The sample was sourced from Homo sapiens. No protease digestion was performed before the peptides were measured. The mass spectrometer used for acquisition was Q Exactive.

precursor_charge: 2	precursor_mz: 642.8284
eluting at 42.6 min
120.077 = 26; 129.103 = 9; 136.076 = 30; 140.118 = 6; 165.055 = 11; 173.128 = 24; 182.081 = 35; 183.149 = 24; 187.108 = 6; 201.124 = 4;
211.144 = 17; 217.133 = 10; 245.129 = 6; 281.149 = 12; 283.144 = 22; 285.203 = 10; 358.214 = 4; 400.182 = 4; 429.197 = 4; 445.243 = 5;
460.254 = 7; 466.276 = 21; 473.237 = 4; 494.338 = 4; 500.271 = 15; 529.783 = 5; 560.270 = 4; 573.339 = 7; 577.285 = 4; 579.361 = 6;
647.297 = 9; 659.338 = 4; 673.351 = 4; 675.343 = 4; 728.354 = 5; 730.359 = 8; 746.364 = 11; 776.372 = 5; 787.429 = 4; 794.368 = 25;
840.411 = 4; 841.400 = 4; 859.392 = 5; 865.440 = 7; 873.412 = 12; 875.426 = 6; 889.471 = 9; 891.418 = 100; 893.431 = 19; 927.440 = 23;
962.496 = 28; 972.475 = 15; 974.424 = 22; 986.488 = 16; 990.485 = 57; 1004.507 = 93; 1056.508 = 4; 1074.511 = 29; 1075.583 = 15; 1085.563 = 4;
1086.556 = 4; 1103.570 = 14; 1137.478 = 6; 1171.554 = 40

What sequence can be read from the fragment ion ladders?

Converting the precursor at m/z 642.8284 (2+) to neutral mass gives 1283.642 Da.

Stepping through the y ions from the C-terminus, beginning from water plus a proton (19.018):
y1 182.081: +163.063 = Y
y2 281.149: +99.068 = V
y? 840.411: +559.262 = a gap of unknown composition
y? 927.440: +87.029 = S
y? 1074.511: +147.071 = F
y? 1171.554: +97.043 = P
Remainder from the last y ion to MH+: 113.10 = L/I

b ions, from the N-terminus, starting at a proton (1.007):
b2 211.144: +210.137 = a gap, perhaps L/I + P
b3 358.214: +147.070 = F
b4 445.243: +87.029 = S
b5 573.339: +128.096 = K
b? 889.471: +316.132 = a gap of unknown composition
b? 1004.507: +115.036 = D
b? 1103.570: +99.063 = V
Subtract the last b ion from the whole peptide (MH+, less water): 163.07 = Y

These singly charged ions give only part of the sequence: LPFSK[gap 316.132]DVY. Read L as L or I.

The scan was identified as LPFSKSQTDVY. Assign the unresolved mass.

- SQT: calculated 316.138, observed 316.132
The peptide's calculated mass is 1283.640 Da.

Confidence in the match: 0.99
Peak annotations: 1004.507 is b9, 1171.554 is y10, 182.081 is y1, 136.076 is imm. Y, 1074.511 is y9, 183.149 is a2, 927.440 is y8, 211.144 is b2, 986.488 is b9-H2O, 1075.583 is a10, 1103.570 is b10, 281.149 is y2, 889.471 is b8, 573.339 is b5, 460.254 is internal PFSK, 445.243 is b4, 358.214 is b3, 577.285 is y10-H2O^2, 1056.508 is y9-H2O, 675.343 is internal PFSKSQ, 840.411 is y7, 1086.556 is b10-NH3, 1085.563 is b10-H2O